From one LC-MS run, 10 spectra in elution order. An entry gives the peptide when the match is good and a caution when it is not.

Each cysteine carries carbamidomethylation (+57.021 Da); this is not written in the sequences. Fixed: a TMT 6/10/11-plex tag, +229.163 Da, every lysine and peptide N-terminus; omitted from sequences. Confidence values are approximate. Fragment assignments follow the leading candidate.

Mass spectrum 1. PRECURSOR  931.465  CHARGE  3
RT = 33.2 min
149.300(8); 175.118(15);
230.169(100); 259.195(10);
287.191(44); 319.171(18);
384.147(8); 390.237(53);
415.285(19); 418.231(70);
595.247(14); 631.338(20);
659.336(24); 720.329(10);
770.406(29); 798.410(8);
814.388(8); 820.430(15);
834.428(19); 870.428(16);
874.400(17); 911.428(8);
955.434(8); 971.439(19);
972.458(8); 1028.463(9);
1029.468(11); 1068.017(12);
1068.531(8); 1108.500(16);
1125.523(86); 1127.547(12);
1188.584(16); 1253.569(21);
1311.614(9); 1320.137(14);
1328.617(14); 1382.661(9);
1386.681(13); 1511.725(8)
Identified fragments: [(175.118, "y1"), (230.169, "cleaved tag"), (259.195, "a1"), (287.191, "b1"), (319.171, "y3"), (384.147, "internal PGND"), (390.237, "a2"), (415.285, "internal GK"), (418.231, "b2"), (631.338, "a5"), (659.336, "b5"), (720.329, "y7"), (770.406, "y14 2+"), (834.428, "b14 2+"), (870.428, "b8"), (874.400, "y9"), (971.439, "y10"), (1028.463, "y11"), (1029.468, "y11 13C"), (1108.500, "y12-NH3"), (1125.523, "y12"), (1253.569, "b12")]
Candidates:
#1 GMPGSPGGPGNDGKPGPPGSQGESGR [probable, 90%]
Theoretical neutral mass: 2791.3713 Da; Share of listed intensity explained: 77%; Bonds covered: 12 of 25; Source protein: Collagen alpha-1(III) chain (Col3a1, P08121); Observed mass: 2791.373 Da

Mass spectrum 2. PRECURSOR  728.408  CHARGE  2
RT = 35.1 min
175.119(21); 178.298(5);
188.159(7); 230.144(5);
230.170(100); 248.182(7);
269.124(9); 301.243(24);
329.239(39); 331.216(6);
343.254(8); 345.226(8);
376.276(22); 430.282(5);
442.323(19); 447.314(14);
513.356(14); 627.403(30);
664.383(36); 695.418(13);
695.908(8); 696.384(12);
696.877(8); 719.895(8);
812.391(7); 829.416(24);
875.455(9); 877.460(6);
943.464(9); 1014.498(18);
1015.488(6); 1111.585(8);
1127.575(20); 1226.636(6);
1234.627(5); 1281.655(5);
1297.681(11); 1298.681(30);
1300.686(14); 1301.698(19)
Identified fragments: [(175.119, "y1"), (230.170, "cleaved tag"), (269.124, "internal NPG"), (301.243, "a1"), (329.239, "b1"), (345.226, "y3"), (442.323, "b2"), (513.356, "b3"), (627.403, "b4"), (719.895, "p-NH3 2+"), (812.391, "y8-NH3"), (829.416, "y8"), (943.464, "y9"), (1014.498, "y10"), (1111.585, "b9"), (1127.575, "y11")]
Candidates:
#1 VLANPGNSQ(+0.98)VAR [uncertain, 55%]
#2 VLANPGN(+0.98)SQVAR [uncertain, 45%]
Observed mass: 1454.801 Da

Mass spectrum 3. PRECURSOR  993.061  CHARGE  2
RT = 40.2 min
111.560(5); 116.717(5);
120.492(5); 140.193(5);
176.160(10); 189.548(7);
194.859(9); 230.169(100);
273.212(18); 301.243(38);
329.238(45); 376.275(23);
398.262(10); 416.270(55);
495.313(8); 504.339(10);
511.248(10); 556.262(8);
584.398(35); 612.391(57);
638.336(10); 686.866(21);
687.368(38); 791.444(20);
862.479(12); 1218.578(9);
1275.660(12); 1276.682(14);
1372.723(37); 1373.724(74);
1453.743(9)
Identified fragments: [(230.169, "cleaved tag"), (301.243, "a1"), (329.238, "b1"), (376.275, "y1"), (398.262, "b2-H2O"), (416.270, "b2"), (495.313, "b3-H2O"), (511.248, "internal PPSGTA"), (584.398, "a4"), (612.391, "b4"), (638.336, "y11 2+"), (686.866, "y12 2+"), (687.368, "y12 2+ 13C"), (791.444, "y5"), (862.479, "y6"), (1275.660, "y11"), (1372.723, "y12"), (1373.724, "y12 13C")]
Candidates:
#1 VSPVPPSGTAAGTEQK isolated at M+1 [secure, 99%]
Theoretical neutral mass: 1983.1043 Da; Share of listed intensity explained: 84%; Bonds covered: 7 of 15; Observed mass: 1984.107 Da (M+1 peak)

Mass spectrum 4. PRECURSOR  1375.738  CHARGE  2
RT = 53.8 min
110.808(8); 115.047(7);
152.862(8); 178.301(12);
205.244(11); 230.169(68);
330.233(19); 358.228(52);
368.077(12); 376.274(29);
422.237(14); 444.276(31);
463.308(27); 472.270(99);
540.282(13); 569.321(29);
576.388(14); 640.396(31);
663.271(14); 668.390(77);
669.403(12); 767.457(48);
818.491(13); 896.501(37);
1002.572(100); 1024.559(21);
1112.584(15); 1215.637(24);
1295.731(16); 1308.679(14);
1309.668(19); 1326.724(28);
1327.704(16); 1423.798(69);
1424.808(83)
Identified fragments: [(230.169, "cleaved tag"), (330.233, "a1"), (358.228, "b1"), (376.274, "y1"), (422.237, "internal PPGGL"), (444.276, "a2"), (463.308, "y2"), (472.270, "b2"), (569.321, "b3"), (576.388, "y3"), (640.396, "a4"), (668.390, "b4"), (767.457, "b5"), (818.491, "y5"), (896.501, "b6"), (1002.572, "y7"), (1024.559, "b7"), (1309.668, "b10-H2O"), (1423.798, "y12"), (1424.808, "y12 13C")]
Candidates:
#1 QNPVVEQSSQ(+0.98)PPGGLPSNQLSK [uncertain, 55%]
#2 QNPVVEQSSQPPGGLPSNQLSK isolated at M+1 [outside chance, 25%]
#3 QNPVVEQ(+0.98)SSQPPGGLPSNQLSK [outside chance, 5%]
Source protein: Transcription intermediary factor 1-alpha (Trim24, Q64127); Observed mass: 2749.461 Da

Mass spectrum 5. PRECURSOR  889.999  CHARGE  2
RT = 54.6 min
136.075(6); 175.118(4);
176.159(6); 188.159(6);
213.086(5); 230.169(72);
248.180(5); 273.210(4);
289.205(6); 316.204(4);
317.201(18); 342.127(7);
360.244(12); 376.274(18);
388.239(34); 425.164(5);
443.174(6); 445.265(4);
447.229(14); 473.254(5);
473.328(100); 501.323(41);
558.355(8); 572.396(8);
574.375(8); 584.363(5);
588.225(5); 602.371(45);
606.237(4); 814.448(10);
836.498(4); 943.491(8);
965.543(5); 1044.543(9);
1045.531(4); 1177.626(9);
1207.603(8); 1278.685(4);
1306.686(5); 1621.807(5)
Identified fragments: [(136.075, "immonium Y"), (213.086, "internal PD"), (230.169, "cleaved tag"), (289.205, "a1"), (317.201, "b1"), (342.127, "internal PDE"), (360.244, "a2"), (376.274, "y1"), (388.239, "b2"), (443.174, "internal TPDE"), (473.328, "y2"), (501.323, "b3"), (572.396, "y3"), (574.375, "a4"), (584.363, "b4-H2O"), (602.371, "b4"), (606.237, "internal PDETY"), (814.448, "b6"), (943.491, "b7"), (965.543, "y6"), (1044.543, "b8"), (1177.626, "y8"), (1207.603, "b9"), (1278.685, "y9")]
Candidates:
#1 SALTPDETYVPK [secure, 99%]
Theoretical neutral mass: 1777.9868 Da; Share of listed intensity explained: 84%; Bonds covered: 10 of 11; Source protein: Albumin (ALB, P02769); Observed mass: 1777.983 Da

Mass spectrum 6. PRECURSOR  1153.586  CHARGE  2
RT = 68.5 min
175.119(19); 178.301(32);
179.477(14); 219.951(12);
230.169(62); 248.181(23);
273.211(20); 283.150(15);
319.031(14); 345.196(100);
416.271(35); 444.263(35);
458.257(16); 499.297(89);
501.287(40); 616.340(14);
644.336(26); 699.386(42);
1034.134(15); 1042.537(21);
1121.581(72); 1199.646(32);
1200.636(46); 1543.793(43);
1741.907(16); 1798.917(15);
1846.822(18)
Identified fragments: [(175.119, "y1"), (230.169, "cleaved tag"), (345.196, "b1"), (416.271, "a2"), (444.263, "b2"), (499.297, "y5"), (501.287, "b3"), (699.386, "b5"), (1042.537, "b8-CH4SO"), (1199.646, "y11")]
Candidates:
#1 DVGPTPM(+15.99)YPPTYLEPGIGR isolated at M+1 [probable, 85%]
Theoretical neutral mass: 2304.1663 Da; Share of listed intensity explained: 54%; Bonds covered: 7 of 18; Observed mass: 2305.157 Da (M+1 peak)

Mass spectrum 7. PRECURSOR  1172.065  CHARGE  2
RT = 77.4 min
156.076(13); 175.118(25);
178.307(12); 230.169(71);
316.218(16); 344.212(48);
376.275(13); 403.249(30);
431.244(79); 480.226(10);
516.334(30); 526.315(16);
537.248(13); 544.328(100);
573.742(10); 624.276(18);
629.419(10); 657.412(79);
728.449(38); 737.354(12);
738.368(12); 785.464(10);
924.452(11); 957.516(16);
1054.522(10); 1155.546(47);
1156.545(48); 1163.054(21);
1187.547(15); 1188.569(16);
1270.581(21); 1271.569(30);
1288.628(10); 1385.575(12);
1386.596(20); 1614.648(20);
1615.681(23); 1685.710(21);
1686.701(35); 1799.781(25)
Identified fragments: [(175.118, "y1"), (230.169, "cleaved tag"), (316.218, "a1"), (344.212, "b1"), (403.249, "a2"), (431.244, "b2"), (480.226, "y4"), (516.334, "a3"), (526.315, "b3-H2O"), (537.248, "y5"), (544.328, "b3"), (624.276, "y6"), (629.419, "a4"), (657.412, "b4"), (728.449, "b5"), (737.354, "y7"), (785.464, "b6"), (957.516, "b8"), (1155.546, "y11"), (1156.545, "y11 13C"), (1163.054, "p-NH3 2+"), (1270.581, "y12"), (1288.628, "b11"), (1614.648, "y16"), (1685.710, "y17"), (1686.701, "y17 13C")]
Candidates:
#1 NSLLAGGDDDTMSVISGMSSR isolated at M+1 [secure, 99%]
Theoretical neutral mass: 2341.1093 Da; Share of listed intensity explained: 79%; Bonds covered: 15 of 20; Source protein: Cohesin subunit SA-2 (Stag2, O35638); Observed mass: 2342.115 Da (M+1 peak)

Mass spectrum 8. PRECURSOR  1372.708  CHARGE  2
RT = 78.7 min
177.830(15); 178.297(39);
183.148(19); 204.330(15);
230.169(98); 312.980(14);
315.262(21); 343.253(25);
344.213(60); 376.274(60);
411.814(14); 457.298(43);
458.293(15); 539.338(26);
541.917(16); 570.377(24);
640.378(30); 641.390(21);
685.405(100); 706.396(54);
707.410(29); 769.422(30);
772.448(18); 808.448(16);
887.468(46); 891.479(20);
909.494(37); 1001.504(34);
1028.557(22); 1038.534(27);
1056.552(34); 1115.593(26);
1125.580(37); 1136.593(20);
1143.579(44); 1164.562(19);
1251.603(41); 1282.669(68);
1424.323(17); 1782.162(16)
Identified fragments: [(230.169, "cleaved tag"), (344.213, "b1"), (376.274, "y1"), (457.298, "b2"), (539.338, "y2"), (570.377, "b3"), (640.378, "y3"), (685.405, "b4"), (769.422, "y4"), (772.448, "b5"), (887.468, "b6"), (1001.504, "b7"), (1164.562, "b8"), (1251.603, "b9"), (1282.669, "y9")]
Candidates:
#1 NILDSDNYSPIPVTSEETYK isolated at M+1 [secure, 99%]
Theoretical neutral mass: 2742.4006 Da; Share of listed intensity explained: 53%; Bonds covered: 14 of 19; Source protein: Exocyst complex component 6B (Exoc6b, A6H5Z3); Observed mass: 2743.401 Da (M+1 peak)

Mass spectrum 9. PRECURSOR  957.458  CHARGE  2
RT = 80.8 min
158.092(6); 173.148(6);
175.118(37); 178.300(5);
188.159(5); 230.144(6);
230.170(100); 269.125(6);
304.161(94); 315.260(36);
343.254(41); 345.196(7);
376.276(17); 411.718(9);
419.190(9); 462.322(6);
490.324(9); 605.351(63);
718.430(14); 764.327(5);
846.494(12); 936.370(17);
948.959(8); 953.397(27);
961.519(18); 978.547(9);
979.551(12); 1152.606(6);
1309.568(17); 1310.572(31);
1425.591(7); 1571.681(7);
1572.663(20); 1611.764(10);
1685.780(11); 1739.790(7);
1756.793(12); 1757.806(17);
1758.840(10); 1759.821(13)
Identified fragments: [(158.092, "y1-NH3"), (175.118, "y1"), (230.170, "cleaved tag"), (304.161, "y2"), (315.260, "a1"), (343.254, "b1"), (419.190, "y3"), (490.324, "b2"), (605.351, "b3"), (718.430, "b4"), (846.494, "b5"), (936.370, "y7-NH3"), (953.397, "y7"), (961.519, "b6"), (1309.568, "y10"), (1739.790, "b12")]
Candidates:
#1 IFDLQDW(+3.99)SQEDER [probable, 85%]
Theoretical neutral mass: 1912.9006 Da; Share of listed intensity explained: 67%; Bonds covered: 9 of 12; Source protein: Succinate--CoA ligase [ADP-forming] subunit beta, mitochondrial (Sucla2, Q9Z2I9); Observed mass: 1912.901 Da

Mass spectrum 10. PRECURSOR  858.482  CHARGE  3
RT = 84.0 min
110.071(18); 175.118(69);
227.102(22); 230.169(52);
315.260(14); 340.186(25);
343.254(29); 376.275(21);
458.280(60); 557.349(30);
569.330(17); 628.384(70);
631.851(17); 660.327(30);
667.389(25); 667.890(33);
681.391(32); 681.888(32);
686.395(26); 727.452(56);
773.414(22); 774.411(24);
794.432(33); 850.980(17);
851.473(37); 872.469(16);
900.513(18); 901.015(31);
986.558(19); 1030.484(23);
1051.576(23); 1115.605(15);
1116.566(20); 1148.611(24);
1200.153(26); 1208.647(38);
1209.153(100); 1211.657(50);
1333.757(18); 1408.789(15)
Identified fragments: [(175.118, "y1"), (230.169, "cleaved tag"), (315.260, "a1"), (340.186, "internal PEL"), (343.254, "b1"), (631.851, "b11 2+"), (660.327, "y6"), (681.391, "b12 2+"), (681.888, "b12 2+ 13C"), (773.414, "y7"), (774.411, "y7 13C"), (794.432, "b14 2+"), (850.980, "b15 2+"), (872.469, "y8"), (900.513, "b16 2+"), (901.015, "b16 2+ 13C"), (1115.605, "y22 2+"), (1148.611, "b10-NH3"), (1211.657, "y11")]
Candidates:
#1 LETRPGPGGAPVPELVIAGELDR isolated at M+1 [probable, 90%]
Theoretical neutral mass: 2571.4223 Da; Share of listed intensity explained: 44%; Bonds covered: 8 of 22; Source protein: Protocadherin-16 (Dchs1, E9PVD3); Observed mass: 2572.424 Da (M+1 peak)

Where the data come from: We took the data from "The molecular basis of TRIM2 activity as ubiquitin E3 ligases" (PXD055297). Species listed for the study: Homo sapiens and Mus musculus. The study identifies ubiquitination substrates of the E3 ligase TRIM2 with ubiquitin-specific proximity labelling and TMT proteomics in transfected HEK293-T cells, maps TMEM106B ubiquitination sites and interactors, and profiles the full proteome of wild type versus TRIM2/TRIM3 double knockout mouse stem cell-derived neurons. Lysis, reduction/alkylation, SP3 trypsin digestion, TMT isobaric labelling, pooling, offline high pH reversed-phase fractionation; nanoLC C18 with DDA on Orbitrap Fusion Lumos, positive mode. Sample details: method: TMT isobaric labelling, high pH reversed-phase fractionation, nanoLC-MS/MS DDA; fraction: fraction 11. Enzyme used for proteolysis: trypsin. MS2 fragmentation method: HCD.